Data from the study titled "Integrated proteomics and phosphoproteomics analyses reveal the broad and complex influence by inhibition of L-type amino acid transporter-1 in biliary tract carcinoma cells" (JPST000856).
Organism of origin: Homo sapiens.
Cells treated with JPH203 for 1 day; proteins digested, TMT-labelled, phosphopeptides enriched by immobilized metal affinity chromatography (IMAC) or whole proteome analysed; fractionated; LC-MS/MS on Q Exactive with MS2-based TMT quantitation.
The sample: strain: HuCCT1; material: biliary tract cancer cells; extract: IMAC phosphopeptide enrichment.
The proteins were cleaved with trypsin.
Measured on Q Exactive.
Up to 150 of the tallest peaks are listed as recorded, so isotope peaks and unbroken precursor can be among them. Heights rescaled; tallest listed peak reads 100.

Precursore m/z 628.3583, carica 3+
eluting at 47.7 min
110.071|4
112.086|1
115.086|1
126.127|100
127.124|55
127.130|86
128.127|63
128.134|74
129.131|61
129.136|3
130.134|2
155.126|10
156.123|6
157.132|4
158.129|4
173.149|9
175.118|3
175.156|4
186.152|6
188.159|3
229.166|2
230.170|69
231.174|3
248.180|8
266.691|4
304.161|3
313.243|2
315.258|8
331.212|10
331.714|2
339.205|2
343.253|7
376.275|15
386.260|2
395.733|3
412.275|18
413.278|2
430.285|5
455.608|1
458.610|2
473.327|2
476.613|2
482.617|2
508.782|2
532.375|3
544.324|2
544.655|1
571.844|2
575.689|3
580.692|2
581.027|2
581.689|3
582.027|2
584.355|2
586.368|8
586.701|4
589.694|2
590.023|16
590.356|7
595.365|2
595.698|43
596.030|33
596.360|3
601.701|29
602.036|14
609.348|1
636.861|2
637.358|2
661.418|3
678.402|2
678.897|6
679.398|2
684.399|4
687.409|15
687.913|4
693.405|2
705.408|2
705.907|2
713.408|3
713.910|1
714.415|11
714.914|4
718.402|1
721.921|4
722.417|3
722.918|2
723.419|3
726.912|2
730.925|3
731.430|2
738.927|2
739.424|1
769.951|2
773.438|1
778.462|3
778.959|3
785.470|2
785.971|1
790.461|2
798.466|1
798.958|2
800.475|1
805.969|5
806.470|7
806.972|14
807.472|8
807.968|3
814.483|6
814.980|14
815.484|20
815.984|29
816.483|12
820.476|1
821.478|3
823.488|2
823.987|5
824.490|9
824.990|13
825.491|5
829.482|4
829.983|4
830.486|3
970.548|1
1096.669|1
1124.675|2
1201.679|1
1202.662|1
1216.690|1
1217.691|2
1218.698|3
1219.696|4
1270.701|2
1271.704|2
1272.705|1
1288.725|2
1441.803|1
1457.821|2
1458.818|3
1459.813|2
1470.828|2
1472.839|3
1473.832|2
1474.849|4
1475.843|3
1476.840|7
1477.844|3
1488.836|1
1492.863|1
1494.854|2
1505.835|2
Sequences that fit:
- [+229.1629]-IS[+79.9663]PK[+229.1629]EEERK[+229.1629] (0.99)
Modified residues: a TMT 6/10/11-plex tag on the N-terminus, phosphorylation on S2, a TMT 6/10/11-plex tag on K4 and a TMT 6/10/11-plex tag on K9
Chemical formula: C71[13C]12H143N17[15N]3O26P
Backbone bonds with an ion: 6 of 8
Protein match: Protein phosphatase 1 regulatory subunit 12A (PPP1R12A, O14974)
Residues: 421-429
Taxon: Homo sapiens
Precursor neutral mass: 1882.053 Da
Fragment assignments:
m/z 112.086: R-NH3 immonium
m/z 126.127: tag reporter
m/z 127.124: tag reporter
m/z 127.130: tag reporter
m/z 128.127: tag reporter
m/z 128.134: tag reporter
m/z 129.131: tag reporter
m/z 129.136: tag reporter
m/z 130.134: tag reporter
m/z 230.170: cleaved tag
m/z 231.174: cleaved tag+i
m/z 266.691: y2^2
m/z 315.258: a1
m/z 331.212: y3^2
m/z 331.714: y3^2+i
m/z 343.253: b1
m/z 376.275: y1
m/z 395.733: y4^2
m/z 412.275: b2-H3PO4
m/z 413.278: b2-H3PO4+i
m/z 458.610: y7^3
m/z 532.375: y2
m/z 584.355: int PK[+229.1629]E
m/z 595.698: p-H3PO4^3
m/z 596.030: p-H3PO4^3+i
m/z 596.360: p-H3PO4^3+2i
m/z 661.418: y3
m/z 678.402: y7-H2O^2
m/z 678.897: y7-NH3^2
m/z 679.398: y7-NH3^2+i
m/z 687.409: y7^2
m/z 687.913: y7^2+i
m/z 705.408: b8-H3PO4^2
m/z 705.907: b8-H3PO4^2+i
m/z 721.921: y8-H3PO4^2
m/z 722.417: y8-H3PO4^2+i
m/z 722.918: y8-H3PO4^2+2i
m/z 773.438: y4-NH3
m/z 790.461: y4
m/z 1124.675: b6-H3PO4